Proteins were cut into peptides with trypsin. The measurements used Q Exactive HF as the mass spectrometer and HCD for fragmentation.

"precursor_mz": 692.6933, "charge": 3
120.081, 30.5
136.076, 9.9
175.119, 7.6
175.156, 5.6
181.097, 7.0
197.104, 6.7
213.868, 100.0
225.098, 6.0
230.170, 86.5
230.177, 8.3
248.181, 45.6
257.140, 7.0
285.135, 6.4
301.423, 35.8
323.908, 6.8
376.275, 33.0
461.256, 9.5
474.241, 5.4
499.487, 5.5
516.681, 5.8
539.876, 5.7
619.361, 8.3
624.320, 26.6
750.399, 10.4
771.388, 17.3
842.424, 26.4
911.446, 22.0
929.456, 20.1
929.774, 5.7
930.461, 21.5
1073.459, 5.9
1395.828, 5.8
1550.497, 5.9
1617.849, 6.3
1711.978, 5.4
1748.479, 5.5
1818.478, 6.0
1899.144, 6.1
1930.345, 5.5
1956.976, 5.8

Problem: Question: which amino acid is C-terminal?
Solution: K, lysine.

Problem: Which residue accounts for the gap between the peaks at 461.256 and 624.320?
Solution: Observed difference: 163.064. Matching residue: tyrosine (Y). Residue mass: 163.063.

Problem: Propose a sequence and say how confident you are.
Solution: [+229.1629]-SGSYFASHFIMGGEK[+229.1629] [confident]

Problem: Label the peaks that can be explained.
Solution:
| m/z | ion |
|---|---|
| 230.170 | intact tag |
| 376.275 | y1+ |
| 120.081 | immonium F |
| 624.320 | b4+ |
| 842.424 | b6+ |
| 911.446 | b7-H2O+ |
| 930.461 | b7+ iso1 |
| 929.456 | b7+ |
| 771.388 | b5+ |
| 750.399 | y5+ |
| 136.076 | immonium Y |
| 461.256 | b3+ |
| 619.361 | y4+ |